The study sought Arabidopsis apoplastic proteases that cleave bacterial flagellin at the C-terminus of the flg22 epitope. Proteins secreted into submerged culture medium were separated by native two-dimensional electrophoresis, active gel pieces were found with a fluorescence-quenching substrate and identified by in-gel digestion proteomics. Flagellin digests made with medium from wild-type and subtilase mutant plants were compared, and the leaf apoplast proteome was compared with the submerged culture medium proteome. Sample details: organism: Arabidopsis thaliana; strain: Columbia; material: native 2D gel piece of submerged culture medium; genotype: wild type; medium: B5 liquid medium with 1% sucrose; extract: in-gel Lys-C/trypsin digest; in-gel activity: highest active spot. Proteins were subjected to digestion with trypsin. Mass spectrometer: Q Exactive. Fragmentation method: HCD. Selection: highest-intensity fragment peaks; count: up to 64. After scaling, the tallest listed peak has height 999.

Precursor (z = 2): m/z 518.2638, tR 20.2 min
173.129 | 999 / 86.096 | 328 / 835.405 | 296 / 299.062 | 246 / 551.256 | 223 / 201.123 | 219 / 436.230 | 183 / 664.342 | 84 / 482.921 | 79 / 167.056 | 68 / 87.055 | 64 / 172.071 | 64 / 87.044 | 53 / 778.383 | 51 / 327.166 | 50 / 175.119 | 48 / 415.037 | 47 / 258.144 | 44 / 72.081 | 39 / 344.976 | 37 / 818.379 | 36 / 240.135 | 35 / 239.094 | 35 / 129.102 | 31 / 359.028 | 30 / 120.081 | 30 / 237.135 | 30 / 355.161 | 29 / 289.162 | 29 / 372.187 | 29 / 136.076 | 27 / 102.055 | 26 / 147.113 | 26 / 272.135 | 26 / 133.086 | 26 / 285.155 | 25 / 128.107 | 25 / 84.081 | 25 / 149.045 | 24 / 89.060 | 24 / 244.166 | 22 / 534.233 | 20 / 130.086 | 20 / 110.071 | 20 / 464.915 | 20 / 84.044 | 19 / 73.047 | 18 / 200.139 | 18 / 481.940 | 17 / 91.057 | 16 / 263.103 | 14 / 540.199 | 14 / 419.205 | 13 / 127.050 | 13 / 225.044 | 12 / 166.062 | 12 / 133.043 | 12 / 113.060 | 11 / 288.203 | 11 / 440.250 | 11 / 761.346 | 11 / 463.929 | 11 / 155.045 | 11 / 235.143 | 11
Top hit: SLGNIDFNR
Confidence: secure, 99%
Also possible: none found
Modified residues: none
Formula: C44H70N14O15
Calculated monoisotopic mass: 1034.5145 Da
Bonds covered: 7 of 8
Observed mass: 1034.513 Da
Order not shown by the fragments: S1-L2
Matched peaks:
173.13	a(2)
86.10	imm. L/I
835.41	y(7)
551.26	y(4)
201.12	b(2)
436.23	y(3)
664.34	y(5)
87.06	imm. N
172.07	internal-GN
778.38	y(6)
175.12	y(1)
258.14	b(3)
818.38	y(7)-NH3
240.14	b(3)-H2O
120.08	imm. F
355.16	b(4)-NH3
289.16	y(2)
372.19	b(4)
272.14	y(2)-NH3
285.16	internal-LGN
534.23	y(4)-NH3
263.10	internal-DF
419.21	y(3)-NH3